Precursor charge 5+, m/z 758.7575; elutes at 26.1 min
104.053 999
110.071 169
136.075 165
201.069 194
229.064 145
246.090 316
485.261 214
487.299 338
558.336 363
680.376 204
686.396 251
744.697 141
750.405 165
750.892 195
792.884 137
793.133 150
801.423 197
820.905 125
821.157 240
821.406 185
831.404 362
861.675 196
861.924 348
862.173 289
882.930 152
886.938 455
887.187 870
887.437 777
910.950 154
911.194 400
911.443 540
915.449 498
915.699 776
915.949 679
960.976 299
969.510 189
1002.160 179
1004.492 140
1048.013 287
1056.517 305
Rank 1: MNTYIYGPKDDPYHSSPHWRDPYPADQAAQIR
Match confidence: very likely, 90%
Alternative assignments: none found
PTMs: none
Theoretical neutral mass: 3788.7430 Da
Error: +2.1 ppm
Matched intensity: 37%
From protein: Hyalurononglucosaminidase (Amuc_0052, B2ULA9)
Residues: 156-187
Species: Akkermansia muciniphila
Matched peaks: imm(M) at 104.053 | y5 at 558.336 | y21^3+ at 831.404 | y4 at 487.299 | b2 at 246.090 | y16^2+ at 960.976 | y18^2+ at 1048.013 | y6 at 686.396 | y9^2+ at 485.261 | y7 at 801.423 | y13^2+ at 750.892 | y9 at 969.510 | imm(H) at 110.071 | imm(Y) at 136.075 | b2-NH3 at 229.064 | y19^3+ at 744.697 | y17^2+ at 1004.492

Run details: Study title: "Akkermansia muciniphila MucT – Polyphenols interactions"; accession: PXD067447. Sample origin: Akkermansia muciniphila ATCC BAA-835. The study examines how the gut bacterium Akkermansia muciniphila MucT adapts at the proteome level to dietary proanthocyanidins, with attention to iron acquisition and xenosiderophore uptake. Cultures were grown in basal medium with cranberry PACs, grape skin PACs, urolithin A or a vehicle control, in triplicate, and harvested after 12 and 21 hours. enzyme=trypsin. Instrument: Orbitrap Exploris 480; fragmentation: HCD.